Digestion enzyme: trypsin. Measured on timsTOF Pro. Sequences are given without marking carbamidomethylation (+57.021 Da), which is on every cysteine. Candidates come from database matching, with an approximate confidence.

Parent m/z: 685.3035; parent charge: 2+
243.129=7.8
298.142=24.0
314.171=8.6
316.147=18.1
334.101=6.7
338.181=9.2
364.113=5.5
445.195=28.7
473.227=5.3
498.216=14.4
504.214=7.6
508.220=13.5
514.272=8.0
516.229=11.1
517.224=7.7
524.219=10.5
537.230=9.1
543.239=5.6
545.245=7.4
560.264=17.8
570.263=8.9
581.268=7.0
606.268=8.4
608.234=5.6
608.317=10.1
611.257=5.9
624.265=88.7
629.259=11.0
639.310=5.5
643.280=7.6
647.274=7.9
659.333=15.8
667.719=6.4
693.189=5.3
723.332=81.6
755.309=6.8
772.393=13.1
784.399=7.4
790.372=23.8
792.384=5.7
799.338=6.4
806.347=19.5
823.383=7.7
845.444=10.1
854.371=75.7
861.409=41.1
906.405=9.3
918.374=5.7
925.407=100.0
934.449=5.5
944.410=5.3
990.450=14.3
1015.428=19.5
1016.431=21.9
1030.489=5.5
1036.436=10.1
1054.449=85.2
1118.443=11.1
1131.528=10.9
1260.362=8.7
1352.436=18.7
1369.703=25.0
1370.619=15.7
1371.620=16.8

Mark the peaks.
537.230 -> y4; 624.265 -> y5; 723.332 -> y6; 854.371 -> y7; 925.407 -> y8; 1054.449 -> y9; 316.147 -> b3; 445.195 -> b4; 516.229 -> b5; 647.274 -> b6; 560.264 -> y5-CH4SO; 659.333 -> y6-CH4SO; 790.372 -> y7-CH4SO; 861.409 -> y8-CH4SO; 990.450 -> y9-CH4SO; 1036.436 -> y9-H2O; 298.142 -> b3-H2O; 498.216 -> b5-H2O; 629.259 -> b6-H2O; 314.171 -> internal IEA; 364.113 -> internal SEM(ox)

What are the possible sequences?
DSIEAMVSEM(ox)NK (99%)

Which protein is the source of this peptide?
LOW QUALITY PROTEIN: plasma protease C1 inhibitor-like (LOC113107152, A0A6P6PUI7, Carassius auratus), residues 502 to 513; it is shared, with other genes numbering 5.